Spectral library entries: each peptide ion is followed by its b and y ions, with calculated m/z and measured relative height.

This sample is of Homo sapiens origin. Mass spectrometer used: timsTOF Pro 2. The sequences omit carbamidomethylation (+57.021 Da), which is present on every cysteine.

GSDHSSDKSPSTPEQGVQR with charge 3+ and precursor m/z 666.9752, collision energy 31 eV
[
mass_to_charge 549.781 | abundance 1.000 | id y10++
mass_to_charge 587.326 | abundance 0.496 | id y5
mass_to_charge 593.752 | abundance 0.482 | id b12++
mass_to_charge 686.238 | abundance 0.073 | id b7
mass_to_charge 716.369 | abundance 0.613 | id y6
mass_to_charge 813.421 | abundance 0.752 | id y7
mass_to_charge 814.333 | abundance 0.693 | id b8
mass_to_charge 870.419 | abundance 0.577 | id y16++
mass_to_charge 901.365 | abundance 0.248 | id b9
mass_to_charge 1001.501 | abundance 0.409 | id y9
mass_to_charge 1098.554 | abundance 0.540 | id y10
mass_to_charge 1186.497 | abundance 0.525 | id b12
]

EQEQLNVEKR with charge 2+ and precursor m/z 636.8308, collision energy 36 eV
[
mass_to_charge 303.214 | abundance 0.670 | id y2
mass_to_charge 432.257 | abundance 0.404 | id y3
mass_to_charge 531.325 | abundance 0.725 | id y4
mass_to_charge 628.294 | abundance 0.771 | id b5
mass_to_charge 645.368 | abundance 1.000 | id y5
mass_to_charge 742.337 | abundance 0.477 | id b6
mass_to_charge 758.452 | abundance 0.642 | id y6
mass_to_charge 886.510 | abundance 0.459 | id y7
mass_to_charge 970.448 | abundance 0.468 | id b8
mass_to_charge 1015.553 | abundance 0.560 | id y8
]

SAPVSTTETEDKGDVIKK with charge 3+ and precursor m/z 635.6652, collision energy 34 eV
[
mass_to_charge 275.208 | abundance 0.322 | id y2
mass_to_charge 388.292 | abundance 0.349 | id y3
mass_to_charge 451.769 | abundance 0.751 | id y8++
mass_to_charge 487.360 | abundance 0.335 | id y4
mass_to_charge 566.814 | abundance 0.618 | id y10++
mass_to_charge 602.387 | abundance 0.725 | id y5
mass_to_charge 631.335 | abundance 0.618 | id y11++
mass_to_charge 659.409 | abundance 0.228 | id y6
mass_to_charge 681.859 | abundance 0.436 | id y12++
mass_to_charge 732.383 | abundance 0.463 | id y13++
mass_to_charge 773.368 | abundance 0.618 | id b8
mass_to_charge 775.899 | abundance 0.698 | id y14++
mass_to_charge 825.433 | abundance 0.577 | id y15++
mass_to_charge 873.960 | abundance 1.000 | id y16++
mass_to_charge 902.531 | abundance 0.195 | id y8
mass_to_charge 1261.663 | abundance 0.174 | id y11
]

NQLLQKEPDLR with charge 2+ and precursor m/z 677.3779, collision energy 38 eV
[
mass_to_charge 356.193 | abundance 0.688 | id b3
mass_to_charge 500.283 | abundance 0.578 | id y4
mass_to_charge 629.325 | abundance 0.352 | id y5
mass_to_charge 757.420 | abundance 0.172 | id y6
mass_to_charge 854.473 | abundance 0.406 | id b7
mass_to_charge 885.479 | abundance 1.000 | id y7
mass_to_charge 998.563 | abundance 0.883 | id y8
mass_to_charge 1066.553 | abundance 0.531 | id b9
mass_to_charge 1111.647 | abundance 0.391 | id y9
]

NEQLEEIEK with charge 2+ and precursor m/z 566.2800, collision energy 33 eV
[
mass_to_charge 244.093 | abundance 0.824 | id b2
mass_to_charge 276.155 | abundance 0.863 | id y2
mass_to_charge 372.151 | abundance 0.504 | id b3
mass_to_charge 389.239 | abundance 0.420 | id y3
mass_to_charge 485.235 | abundance 0.641 | id b4
mass_to_charge 518.282 | abundance 0.542 | id y4
mass_to_charge 614.278 | abundance 0.359 | id b5
mass_to_charge 647.325 | abundance 1.000 | id y5
mass_to_charge 743.321 | abundance 0.458 | id b6
mass_to_charge 760.409 | abundance 0.382 | id y6
mass_to_charge 856.405 | abundance 0.519 | id b7
mass_to_charge 888.467 | abundance 0.641 | id y7
mass_to_charge 1017.510 | abundance 0.336 | id y8
]

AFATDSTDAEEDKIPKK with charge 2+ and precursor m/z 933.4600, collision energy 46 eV
[
mass_to_charge 372.261 | abundance 0.292 | id y3
mass_to_charge 391.198 | abundance 0.750 | id b4
mass_to_charge 485.345 | abundance 0.778 | id y4
mass_to_charge 613.440 | abundance 0.444 | id y5
mass_to_charge 728.466 | abundance 0.375 | id y6
mass_to_charge 809.331 | abundance 0.653 | id b8
mass_to_charge 857.509 | abundance 0.681 | id y7
mass_to_charge 880.368 | abundance 0.514 | id b9
mass_to_charge 986.552 | abundance 0.736 | id y8
mass_to_charge 1009.411 | abundance 0.333 | id b10
mass_to_charge 1057.589 | abundance 0.653 | id y9
mass_to_charge 1172.616 | abundance 1.000 | id y10
mass_to_charge 1253.480 | abundance 0.597 | id b12
mass_to_charge 1360.695 | abundance 0.639 | id y12
mass_to_charge 1494.659 | abundance 0.833 | id b14
mass_to_charge 1591.712 | abundance 0.514 | id b15
]